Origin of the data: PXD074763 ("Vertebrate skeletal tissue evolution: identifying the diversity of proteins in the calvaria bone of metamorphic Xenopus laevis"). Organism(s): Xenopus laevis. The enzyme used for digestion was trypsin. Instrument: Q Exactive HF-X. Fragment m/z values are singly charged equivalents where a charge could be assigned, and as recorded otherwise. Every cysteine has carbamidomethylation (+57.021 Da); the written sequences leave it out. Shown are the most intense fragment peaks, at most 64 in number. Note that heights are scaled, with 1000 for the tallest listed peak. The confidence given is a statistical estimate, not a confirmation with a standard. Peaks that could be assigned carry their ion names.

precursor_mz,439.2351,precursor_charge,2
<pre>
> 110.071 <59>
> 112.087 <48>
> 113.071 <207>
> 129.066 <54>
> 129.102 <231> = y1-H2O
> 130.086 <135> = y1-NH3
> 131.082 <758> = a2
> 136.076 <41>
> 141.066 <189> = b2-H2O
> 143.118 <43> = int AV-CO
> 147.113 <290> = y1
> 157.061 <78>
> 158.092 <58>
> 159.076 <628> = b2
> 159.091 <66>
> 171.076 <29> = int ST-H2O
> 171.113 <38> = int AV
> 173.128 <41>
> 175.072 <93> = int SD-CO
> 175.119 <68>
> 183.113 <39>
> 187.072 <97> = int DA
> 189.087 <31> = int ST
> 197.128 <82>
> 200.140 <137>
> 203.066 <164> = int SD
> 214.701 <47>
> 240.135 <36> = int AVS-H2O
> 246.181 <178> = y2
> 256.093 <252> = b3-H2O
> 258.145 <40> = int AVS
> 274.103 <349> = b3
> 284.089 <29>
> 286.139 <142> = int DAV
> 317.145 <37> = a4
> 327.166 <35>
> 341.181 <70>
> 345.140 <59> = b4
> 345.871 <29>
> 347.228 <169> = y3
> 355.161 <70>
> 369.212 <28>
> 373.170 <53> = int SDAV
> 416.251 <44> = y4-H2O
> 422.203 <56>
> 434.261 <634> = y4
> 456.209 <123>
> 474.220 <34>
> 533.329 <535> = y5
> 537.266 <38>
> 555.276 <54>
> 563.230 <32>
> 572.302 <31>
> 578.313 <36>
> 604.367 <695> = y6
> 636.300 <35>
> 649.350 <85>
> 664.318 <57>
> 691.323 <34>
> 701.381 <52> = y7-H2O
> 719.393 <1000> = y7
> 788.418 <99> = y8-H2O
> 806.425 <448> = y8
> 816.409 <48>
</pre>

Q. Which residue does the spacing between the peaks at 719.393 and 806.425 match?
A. The spacing comes out at 87.032. That corresponds to serine (S), residue mass 87.032.

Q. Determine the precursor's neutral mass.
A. Take the m/z, subtract 1.00728, multiply what remains by 2, and you get 876.456 Da.

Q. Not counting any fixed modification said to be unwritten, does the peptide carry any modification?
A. Nope.

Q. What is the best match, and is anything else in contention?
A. ASDAVSTVK
ID confidence: confident
Close rivals: none

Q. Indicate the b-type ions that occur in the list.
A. b2, b3 and b4.